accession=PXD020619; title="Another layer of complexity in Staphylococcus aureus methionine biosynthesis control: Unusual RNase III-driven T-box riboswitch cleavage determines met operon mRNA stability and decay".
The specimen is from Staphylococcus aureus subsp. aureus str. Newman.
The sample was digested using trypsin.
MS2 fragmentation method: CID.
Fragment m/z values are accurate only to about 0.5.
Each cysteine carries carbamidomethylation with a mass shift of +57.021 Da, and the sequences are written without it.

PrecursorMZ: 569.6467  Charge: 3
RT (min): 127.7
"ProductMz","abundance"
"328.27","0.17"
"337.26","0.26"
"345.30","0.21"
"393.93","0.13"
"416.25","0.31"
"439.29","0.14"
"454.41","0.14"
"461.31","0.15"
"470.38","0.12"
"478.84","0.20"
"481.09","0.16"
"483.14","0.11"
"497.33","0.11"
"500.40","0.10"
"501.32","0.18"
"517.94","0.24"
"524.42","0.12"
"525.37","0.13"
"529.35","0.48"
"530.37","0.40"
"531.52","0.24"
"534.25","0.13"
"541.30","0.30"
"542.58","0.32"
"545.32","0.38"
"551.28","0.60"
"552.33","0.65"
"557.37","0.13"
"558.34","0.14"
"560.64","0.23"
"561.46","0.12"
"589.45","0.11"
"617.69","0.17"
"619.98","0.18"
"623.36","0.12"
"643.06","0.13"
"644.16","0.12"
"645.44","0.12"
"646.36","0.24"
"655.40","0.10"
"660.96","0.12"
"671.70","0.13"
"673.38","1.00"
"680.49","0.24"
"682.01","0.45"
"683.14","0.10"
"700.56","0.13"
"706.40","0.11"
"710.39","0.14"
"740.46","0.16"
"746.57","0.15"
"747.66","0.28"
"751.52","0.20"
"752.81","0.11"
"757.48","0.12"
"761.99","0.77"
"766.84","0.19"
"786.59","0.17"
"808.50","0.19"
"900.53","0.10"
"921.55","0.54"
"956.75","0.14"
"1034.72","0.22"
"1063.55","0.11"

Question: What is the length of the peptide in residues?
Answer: 16 residues in total.

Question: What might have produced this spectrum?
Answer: ALYGFAQGLIQEAGIR
Est. probability: 0.99

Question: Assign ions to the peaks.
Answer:
y3+ 345.30
y4+ 416.25
y5+ 545.32
y6+ 673.38
y6++ 337.26
y7+ 786.59
y7++ 393.93
y9++ 478.84
y10++ 542.58
y13++ 680.49
y14++ 761.99
b5+ 552.33
b6+ 623.36
b7+ 751.52
b8+ 808.50
b9+ 921.55
b9++ 461.31
b10+ 1034.72
b10++ 517.94
b12++ 646.36
b13++ 682.01
b14++ 710.39
y3-NH3+ 328.27
y6-H2O+ 655.40

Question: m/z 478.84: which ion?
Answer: Peak m/z 478.84 -> y9++: the last 9 residues (GLIQEAGIR), charge 2+.

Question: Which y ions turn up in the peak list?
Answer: y3, y4, y5, y6, y7, y9, y10, y13 and y14.

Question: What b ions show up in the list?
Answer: b5, b6, b7, b8, b9, b10, b12, b13 and b14.